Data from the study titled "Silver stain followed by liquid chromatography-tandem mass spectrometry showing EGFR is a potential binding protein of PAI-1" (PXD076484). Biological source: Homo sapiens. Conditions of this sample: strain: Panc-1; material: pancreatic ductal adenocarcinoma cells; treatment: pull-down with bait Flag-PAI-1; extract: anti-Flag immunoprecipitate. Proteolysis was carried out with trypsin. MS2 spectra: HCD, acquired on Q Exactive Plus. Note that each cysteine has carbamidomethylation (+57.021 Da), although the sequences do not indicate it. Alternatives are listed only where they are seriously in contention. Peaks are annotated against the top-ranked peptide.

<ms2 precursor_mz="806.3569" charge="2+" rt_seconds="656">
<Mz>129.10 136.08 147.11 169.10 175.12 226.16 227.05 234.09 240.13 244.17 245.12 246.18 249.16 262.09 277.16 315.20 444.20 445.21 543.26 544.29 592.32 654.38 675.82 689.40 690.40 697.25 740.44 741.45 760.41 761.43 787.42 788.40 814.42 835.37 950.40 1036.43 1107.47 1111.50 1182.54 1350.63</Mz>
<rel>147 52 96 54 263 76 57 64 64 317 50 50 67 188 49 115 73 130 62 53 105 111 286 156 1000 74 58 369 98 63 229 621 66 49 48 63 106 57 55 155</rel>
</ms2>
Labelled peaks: y1 = 147.11 | y2 = 244.17 | y3 = 315.20 | y6 = 654.38 | y7 = 814.42 | y9 = 1111.50 | y10 = 1182.54 | y12 = 1350.63 | y12++ = 675.82 | b2 = 262.09 | y1-H2O = 129.10 | y2-H2O = 226.16 | a2 = 234.09 | int(PAA) = 240.13 | int(PAACHC) = 697.25
Interpretation: TCPAACHCPLEAPK (99%)
Modifications: only the fixed ones
Chemical formula: C66H106N20O21S3
Matched intensity: 32%
Backbone bonds with an ion: 8 of 13
From protein: CCN family member 1 (CCN1, O00622)
Organism: Homo sapiens
Order not shown by the fragments: T1-C2, P3-A4, C6-H7, P9-E11